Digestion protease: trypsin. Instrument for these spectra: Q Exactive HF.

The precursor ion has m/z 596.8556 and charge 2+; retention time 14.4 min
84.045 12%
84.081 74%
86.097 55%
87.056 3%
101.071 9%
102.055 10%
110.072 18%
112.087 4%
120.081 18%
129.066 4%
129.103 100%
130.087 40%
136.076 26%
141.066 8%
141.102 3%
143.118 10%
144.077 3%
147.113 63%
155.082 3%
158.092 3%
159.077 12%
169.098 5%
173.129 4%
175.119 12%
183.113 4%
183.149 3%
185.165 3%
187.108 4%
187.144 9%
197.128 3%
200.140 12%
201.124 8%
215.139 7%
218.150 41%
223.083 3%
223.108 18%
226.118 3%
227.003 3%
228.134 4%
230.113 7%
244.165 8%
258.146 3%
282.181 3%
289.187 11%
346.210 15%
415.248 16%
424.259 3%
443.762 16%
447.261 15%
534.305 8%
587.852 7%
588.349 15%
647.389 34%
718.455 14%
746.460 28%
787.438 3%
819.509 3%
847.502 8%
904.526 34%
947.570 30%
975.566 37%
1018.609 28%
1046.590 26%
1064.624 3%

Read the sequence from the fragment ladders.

Neutral mass 1191.697 Da (precursor m/z 596.8556, 2+).

Stepping through the y ions from the C-terminus, beginning from water plus a proton (19.018):
y1 147.113: +128.095 = K
y2 218.150: +71.037 = A
y3 289.187: +71.037 = A
y4 346.210: +57.023 = G
y5 447.261: +101.051 = T
Taking the last y ion from MH+ leaves 745.44 = a gap, left open

b-ion series, N-terminus onward, starting at 1.007 (a proton):
b 534.305: +533.298 = a gap, left open
b 647.389: +113.084 = L/I
b 746.460: +99.071 = V
b 847.502: +101.042 = T
b 904.526: +57.024 = G
b 975.566: +71.040 = A
b 1046.590: +71.024 = A
Subtracting water and the last b ion from MH+: 128.10 = K

From these steps alone: <gap 533.298>LVTGAAK. L = Leu or Ile.

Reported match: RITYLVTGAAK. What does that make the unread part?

533.298: RITY, 533.296 by calculation
Calculated mass 1191.698 Da; observed 1191.697 Da.

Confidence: firm
Labelled peaks: y1 at 147.113, y2 at 218.150, y3 at 289.187, y4 at 346.210, y5 at 447.261, b4 at 534.305, b5 at 647.389, b6 at 746.460, b7 at 847.502, b7++ at 424.259, b8 at 904.526, b9 at 975.566, b10 at 1046.590, y1-H2O at 129.103, y1-NH3 at 130.087, y2-H2O at 200.140, y2-NH3 at 201.124, y10-H2O at 1018.609, b7-H2O++ at 415.248, b8-H2O++ at 443.762, a7 at 819.509, a9 at 947.570, precursor-H2O++ at 587.852, precursor-NH3++ at 588.349, int. GA-CO at 101.071, int. GA at 129.066, int. TG-H2O at 141.066, int. TG at 159.077, int. IT-CO at 187.144, int. IT-H2O at 197.128, int. IT at 215.139, int. TGA at 230.113, int. VTG at 258.146, Imm-K-NH3 at 84.081, Imm-L/I at 86.097, Imm-R-NH3 at 112.087, Imm-Y at 136.076